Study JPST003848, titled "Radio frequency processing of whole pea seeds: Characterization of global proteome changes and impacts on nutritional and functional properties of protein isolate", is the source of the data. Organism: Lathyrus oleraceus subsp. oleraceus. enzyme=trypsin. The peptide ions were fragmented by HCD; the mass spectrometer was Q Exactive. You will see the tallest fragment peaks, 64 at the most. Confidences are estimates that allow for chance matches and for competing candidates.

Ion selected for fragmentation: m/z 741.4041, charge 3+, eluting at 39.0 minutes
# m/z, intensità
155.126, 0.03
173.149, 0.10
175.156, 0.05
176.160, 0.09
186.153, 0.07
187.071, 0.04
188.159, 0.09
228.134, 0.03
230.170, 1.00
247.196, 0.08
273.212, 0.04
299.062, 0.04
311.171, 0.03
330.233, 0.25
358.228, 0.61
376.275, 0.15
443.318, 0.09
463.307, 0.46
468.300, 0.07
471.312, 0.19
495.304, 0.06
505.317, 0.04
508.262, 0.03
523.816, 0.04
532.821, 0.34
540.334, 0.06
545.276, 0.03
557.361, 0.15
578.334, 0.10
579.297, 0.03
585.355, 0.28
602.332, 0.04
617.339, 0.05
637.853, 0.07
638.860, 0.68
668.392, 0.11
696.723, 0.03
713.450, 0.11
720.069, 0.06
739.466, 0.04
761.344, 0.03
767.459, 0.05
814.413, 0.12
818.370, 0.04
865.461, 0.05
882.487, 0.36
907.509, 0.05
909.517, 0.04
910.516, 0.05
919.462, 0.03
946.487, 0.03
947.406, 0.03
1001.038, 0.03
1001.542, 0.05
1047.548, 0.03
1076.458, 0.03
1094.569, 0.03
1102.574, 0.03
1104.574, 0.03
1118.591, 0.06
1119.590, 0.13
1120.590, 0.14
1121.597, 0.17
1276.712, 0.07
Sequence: [+229.1629]-QLNM[+15.9949]VDPDEK[+229.1629]DSK[+229.1629]
Confidence: confident
Modifications: a TMT 6/10/11-plex tag on the N-terminus, oxidation on M4, a TMT 6/10/11-plex tag on K10 and a TMT 6/10/11-plex tag on K13 | Formula: C86[13C]12H163N20[15N]3O32S | Monoisotopic mass: 2221.1869 Da | Explained intensity: 70% | Backbone bonds with an ion: 9 of 12 | Taxon: Pisum sativum | Order taken from the database: M4-D6, P7-D8
Ions assigned: 230.170 cleaved tag, 638.860 y7++, 358.228 b1+, 463.307 y2+, 882.487 b6-CH4SO+, 532.821 y5++, 585.355 b3+, 330.233 a1+, 471.312 b2+, 557.361 a3+, 376.275 y1+, 814.413 int PDEK[+229.1629]D, 668.392 b4-CH4SO+, 578.334 y3+, 443.318 a2+, 468.300 y4++, 1276.712 y7+, 720.069 precursor-CH4SO+++, 767.459 b5-CH4SO+, 602.332 int DEK[+229.1629], 523.816 y5-H2O++, 1094.569 b8-CH4SO+, 228.134 int LN, 946.487 b6+